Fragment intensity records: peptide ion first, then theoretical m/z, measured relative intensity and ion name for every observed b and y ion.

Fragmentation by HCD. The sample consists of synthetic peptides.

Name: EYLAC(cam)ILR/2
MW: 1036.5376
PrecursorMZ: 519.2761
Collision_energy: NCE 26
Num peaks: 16
175.119 10 y1+
281.163 4 y4++
288.203 16 y2+
293.113 22 b2+
316.681 6 y5++
373.223 15 y6++
401.287 22 y3+
406.197 4 b3+
454.755 2 y7++
477.234 1 b4+
561.318 72 y4+
632.355 100 y5+
637.265 1 b5+
745.439 55 y6+
750.349 1 b6+
908.502 2 y7+

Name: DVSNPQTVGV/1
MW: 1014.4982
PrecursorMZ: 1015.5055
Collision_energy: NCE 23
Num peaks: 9
416.178 5 b4+
513.230 3 b5+
600.335 65 y6+
641.289 12 b6+
714.378 8 y7+
742.337 30 b7+
801.410 5 y8+
841.405 100 b8+
898.427 12 b9+

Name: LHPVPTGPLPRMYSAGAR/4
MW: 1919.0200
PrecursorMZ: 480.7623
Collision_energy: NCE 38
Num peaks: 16
175.119 56 y1+
251.150 67 b2+
303.178 9 y3+
348.203 10 b3+
374.215 5 y4+
447.271 35 b4+
461.247 11 y5+
504.756 100 y9++
561.298 17 y10++
609.824 25 y11++
624.310 10 y6+
638.335 31 y12++
688.859 9 y13++
702.393 16 b7+
737.385 4 y14++
755.350 18 y7+

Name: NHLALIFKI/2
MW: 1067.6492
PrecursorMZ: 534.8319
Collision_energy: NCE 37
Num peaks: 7
132.102 54 y1+
252.109 100 b2+
260.197 64 y2+
365.193 48 b3+
436.230 85 b4+
549.314 80 b5+
662.398 36 b6+

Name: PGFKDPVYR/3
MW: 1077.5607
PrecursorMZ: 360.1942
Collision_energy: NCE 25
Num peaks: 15
155.081 12 b2+
175.119 13 y1+
215.626 4 b4++
267.655 60 y4++
273.140 68 b5++
302.150 7 b3+
321.666 17 b6++
338.182 59 y2+
389.216 15 y6++
437.251 27 y3+
491.261 41 y8++
534.303 100 y4+
545.272 10 b5+
649.330 19 y5+
777.425 9 y6+

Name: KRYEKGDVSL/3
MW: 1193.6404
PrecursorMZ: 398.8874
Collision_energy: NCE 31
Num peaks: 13
132.102 100 y1+
219.134 38 y2+
285.203 6 b2+
353.206 14 b5++
381.716 8 b6++
439.230 78 b7++
448.267 3 b3+
488.764 22 b8++
532.280 21 b9++
577.309 27 b4+
705.404 15 b5+
762.426 8 b6+
877.453 21 b7+

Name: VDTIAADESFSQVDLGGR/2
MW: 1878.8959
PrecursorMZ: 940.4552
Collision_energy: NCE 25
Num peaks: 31
175.119 5 y1+
215.103 11 b2+
232.140 9 y2+
289.162 47 y3+
316.150 58 b3+
402.246 36 y4+
429.234 17 b4+
500.271 24 b5+
517.273 46 y5+
571.309 13 b6+
616.341 24 y6+
686.336 10 b7+
726.342 4 y14++
744.400 20 y7+
782.884 7 y15++
815.378 8 b8+
831.432 68 y8+
833.408 6 y16++
902.410 7 b9+
978.500 55 y9+
1049.479 4 b10+
1065.532 74 y10+
1136.511 3 b11+
1194.575 41 y11+
1264.569 4 b12+
1309.602 83 y12+
1363.638 7 b13+
1380.639 100 y13+
1451.676 97 y14+
1478.665 2 b14+
1564.760 6 y15+

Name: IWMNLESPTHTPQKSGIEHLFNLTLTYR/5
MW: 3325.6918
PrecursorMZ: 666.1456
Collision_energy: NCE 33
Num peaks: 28
175.119 30 y1+
220.119 5 y3++
300.171 100 b2+
338.182 13 y2+
431.211 8 b3+
439.230 43 y3+
545.254 12 b4+
552.314 53 y4+
639.354 21 y10++
653.362 70 y5+
658.338 20 b5+
703.875 5 y11++
752.403 13 y19+++
766.446 20 y6+
786.085 6 y20+++
788.928 10 y13++
818.436 35 y21+++
832.444 20 y14++
847.447 35 y22+++
880.489 43 y7+
890.461 32 y23+++
896.491 10 y15++
928.156 14 y24+++
966.170 17 y25+++
1009.047 31 y17++
1027.557 47 y8+
1059.571 9 y18++
1140.641 15 y9+